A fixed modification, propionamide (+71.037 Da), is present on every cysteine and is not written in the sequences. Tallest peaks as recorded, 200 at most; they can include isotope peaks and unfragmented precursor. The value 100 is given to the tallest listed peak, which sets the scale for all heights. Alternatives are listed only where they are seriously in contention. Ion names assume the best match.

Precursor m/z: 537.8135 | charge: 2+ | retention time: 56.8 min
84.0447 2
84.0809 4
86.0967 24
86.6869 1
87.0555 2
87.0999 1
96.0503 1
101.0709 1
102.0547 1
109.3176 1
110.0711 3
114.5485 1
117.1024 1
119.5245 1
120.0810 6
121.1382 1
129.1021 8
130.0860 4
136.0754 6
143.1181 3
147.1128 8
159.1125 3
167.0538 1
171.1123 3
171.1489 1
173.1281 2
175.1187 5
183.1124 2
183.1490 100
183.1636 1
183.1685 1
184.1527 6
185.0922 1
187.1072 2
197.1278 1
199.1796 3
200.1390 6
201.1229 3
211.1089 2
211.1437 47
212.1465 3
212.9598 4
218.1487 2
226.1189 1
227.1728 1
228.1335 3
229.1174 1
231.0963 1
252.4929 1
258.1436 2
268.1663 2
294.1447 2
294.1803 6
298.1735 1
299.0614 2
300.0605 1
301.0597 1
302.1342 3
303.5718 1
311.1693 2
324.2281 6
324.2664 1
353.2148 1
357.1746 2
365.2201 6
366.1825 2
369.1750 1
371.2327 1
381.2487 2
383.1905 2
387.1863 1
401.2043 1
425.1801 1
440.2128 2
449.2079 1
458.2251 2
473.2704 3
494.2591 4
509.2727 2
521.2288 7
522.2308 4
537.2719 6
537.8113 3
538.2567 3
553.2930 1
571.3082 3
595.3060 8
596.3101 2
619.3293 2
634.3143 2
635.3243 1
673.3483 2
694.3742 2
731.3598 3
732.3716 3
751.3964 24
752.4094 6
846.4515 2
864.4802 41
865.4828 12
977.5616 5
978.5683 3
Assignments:
84.0447: Imm-E-18
84.0809: Imm-K-17
86.0967: Imm-L/I
87.0999: Imm-L/I M+1
102.0547: Imm-E
120.0810: Imm-F
129.1021: y1-18
130.0860: y1-17
143.1181: internal LG-28
147.1128: y1
171.1123: internal LG
173.1281: internal VT-28
183.1124: internal VT-18
183.1490: a2
184.1527: a2 M+1
199.1796: internal IL-28
201.1229: internal VT
211.1437: b2
212.1465: b2 M+1
227.1728: internal IL
231.0963: internal TE
258.1436: internal GVT
294.1803: y2
302.1342: internal TEA
324.2281: b3
365.2201: y3
381.2487: b4
387.1863: internal GVTE
401.2043: internal VTEA
494.2591: y4
537.8113: parent(2+)
595.3060: y5
596.3101: y5 M+1
694.3742: y6
751.3964: y7
864.4802: y8
865.4828: y8 M+1
977.5616: y9
978.5683: y9 M+1
Sequences that fit:
#1 PILGVTEAFK - 99%
Modified residues: none | Formula: C51H83N11O14 | Calculated mass: 1073.6121 Da | Backbone bonds with an ion: 9 of 9 | Residues whose order the peaks leave open: none

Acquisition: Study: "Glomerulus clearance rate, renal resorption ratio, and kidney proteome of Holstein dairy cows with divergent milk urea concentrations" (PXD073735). The sample was taken from Bos taurus. Recorded for this sample: strain: German Holstein; material: kidney cortex and medulla; medium: total mixed ration, 15% crude protein. Proteolysis was carried out with trypsin. Acquisition was done on Q Exactive HF.